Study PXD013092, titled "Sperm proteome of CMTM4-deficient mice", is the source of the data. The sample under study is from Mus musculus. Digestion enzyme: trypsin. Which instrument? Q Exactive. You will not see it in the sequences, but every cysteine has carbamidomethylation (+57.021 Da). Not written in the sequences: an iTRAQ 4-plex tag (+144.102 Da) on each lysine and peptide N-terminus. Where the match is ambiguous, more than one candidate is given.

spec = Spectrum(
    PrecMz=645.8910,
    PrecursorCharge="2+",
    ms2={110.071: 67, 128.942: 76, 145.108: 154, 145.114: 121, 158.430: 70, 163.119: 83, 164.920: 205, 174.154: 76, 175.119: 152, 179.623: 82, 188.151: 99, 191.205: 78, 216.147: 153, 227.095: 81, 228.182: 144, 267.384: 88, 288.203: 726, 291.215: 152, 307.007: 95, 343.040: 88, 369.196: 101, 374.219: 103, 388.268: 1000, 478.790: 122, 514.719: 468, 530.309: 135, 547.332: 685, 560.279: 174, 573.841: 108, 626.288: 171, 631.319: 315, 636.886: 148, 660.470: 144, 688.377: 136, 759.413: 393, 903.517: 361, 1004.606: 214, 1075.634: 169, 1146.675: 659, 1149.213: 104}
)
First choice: AASGEAKPK 99%
Molecular formula: C48[13C]9H99N14[15N]3O16
Theoretical neutral mass: 1289.7669 Da
Matched intensity: 39%
Precursor neutral mass: 1289.767 Da
Order taken from the database: G4-E5
Explained peaks: [(291.215, "y1"), (388.268, "y2"), (660.470, "y3"), (1004.606, "y7"), (1075.634, "y8"), (216.147, "b1"), (374.219, "b3"), (560.279, "b5"), (631.319, "b6"), (903.517, "b7"), (188.151, "a1"), (636.886, "prec-H2O 2+"), (530.309, "int. GEAK"), (145.108, "intact tag")]